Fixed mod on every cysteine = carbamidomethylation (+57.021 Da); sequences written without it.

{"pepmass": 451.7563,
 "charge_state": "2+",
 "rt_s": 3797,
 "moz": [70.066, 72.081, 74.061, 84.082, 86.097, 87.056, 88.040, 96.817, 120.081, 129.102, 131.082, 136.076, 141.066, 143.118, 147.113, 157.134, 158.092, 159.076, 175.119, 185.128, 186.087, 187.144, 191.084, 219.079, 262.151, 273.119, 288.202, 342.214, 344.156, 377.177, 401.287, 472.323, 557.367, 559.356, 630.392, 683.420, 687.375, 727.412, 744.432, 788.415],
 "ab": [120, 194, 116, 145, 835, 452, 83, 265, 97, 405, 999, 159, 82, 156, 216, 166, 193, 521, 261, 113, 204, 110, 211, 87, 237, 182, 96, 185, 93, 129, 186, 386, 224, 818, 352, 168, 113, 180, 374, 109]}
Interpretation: SANASAIIR
Estimated confidence: 99%
Mods: none | Elemental formula: C37H67N13O13 | Theoretical neutral mass: 901.4981 Da | Precursor error: -0.1 ppm | Intensity explained: 65% | Cleavages seen: 7 of 8 | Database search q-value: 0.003 | Observed mass: 901.498 Da | Cleavage: one end was not made by the enzyme | Order not fixed by the main ion series: S1-A2
Identified fragments: 86.097 immonium L/I, 87.056 immonium N, 131.082 a2, 141.066 b2-H2O, 157.134 int(AI-CO), 158.092 y1-NH3, 159.076 b2, 175.119 y1, 185.128 int(AI), 186.087 int(AN), 273.119 b3, 288.202 y2, 344.156 b4, 401.287 y3, 472.323 y4, 559.356 y5, 630.392 y6, 727.412 y7-NH3, 744.432 y7

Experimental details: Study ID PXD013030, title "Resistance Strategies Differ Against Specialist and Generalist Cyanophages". Recorded for this sample: organism: Synechococcus; treatment: uninfected. The proteins had been digested by trypsin. For these measurements the instrument was Q Exactive and fragmentation was done by HCD.